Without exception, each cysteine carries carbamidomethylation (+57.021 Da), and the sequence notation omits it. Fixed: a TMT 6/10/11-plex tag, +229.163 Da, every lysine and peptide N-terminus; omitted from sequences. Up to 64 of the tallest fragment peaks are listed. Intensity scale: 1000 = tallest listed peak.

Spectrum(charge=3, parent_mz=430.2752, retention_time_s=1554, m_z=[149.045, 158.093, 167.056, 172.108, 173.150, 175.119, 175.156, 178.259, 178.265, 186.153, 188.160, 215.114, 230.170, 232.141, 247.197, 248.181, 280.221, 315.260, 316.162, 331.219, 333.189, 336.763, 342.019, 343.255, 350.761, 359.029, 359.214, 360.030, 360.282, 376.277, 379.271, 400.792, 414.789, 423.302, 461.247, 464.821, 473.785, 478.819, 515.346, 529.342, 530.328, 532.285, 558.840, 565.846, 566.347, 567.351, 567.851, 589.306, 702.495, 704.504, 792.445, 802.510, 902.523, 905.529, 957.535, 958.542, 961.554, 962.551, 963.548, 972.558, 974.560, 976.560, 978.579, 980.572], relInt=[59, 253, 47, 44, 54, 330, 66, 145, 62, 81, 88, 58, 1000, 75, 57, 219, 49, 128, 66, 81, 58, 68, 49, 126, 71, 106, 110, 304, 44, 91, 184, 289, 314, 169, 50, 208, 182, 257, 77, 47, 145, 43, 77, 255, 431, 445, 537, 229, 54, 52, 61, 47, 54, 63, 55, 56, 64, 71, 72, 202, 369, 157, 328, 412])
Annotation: 175.119: y1, 232.141: y2, 333.189: y3, 461.247: y4, 532.285: y5, 589.306: y6, 473.785: y7 2+, 343.255: b1, 350.761: b2 2+, 379.271: b3 2+, 414.789: b4 2+, 478.819: b5 2+, 529.342: b6 2+, 158.093: y1-NH3, 215.114: y2-NH3, 316.162: y3-NH3, 315.260: a1, 230.170: whole tag
Best candidate: LKGAQTGR
Probability: 99%
Modified residues: only the fixed ones; Molecular formula: C50[13C]8H103N15[15N]2O15; Monoisotopic mass: 1287.8029 Da; Precursor mass error: +0.7 ppm; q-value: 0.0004; Observed mass: 1287.804 Da; Order taken from the database: none

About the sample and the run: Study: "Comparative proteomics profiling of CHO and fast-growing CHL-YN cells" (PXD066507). Sample species: Cricetulus griseus. Conditions of this sample: tmt channels: CHO-K1-IgG cells, CHL-YN-IgG cells, lung tissue (triplicates); fraction: 24. Protease: trypsin. MS/MS on Orbitrap Fusion Lumos, fragmentation by HCD.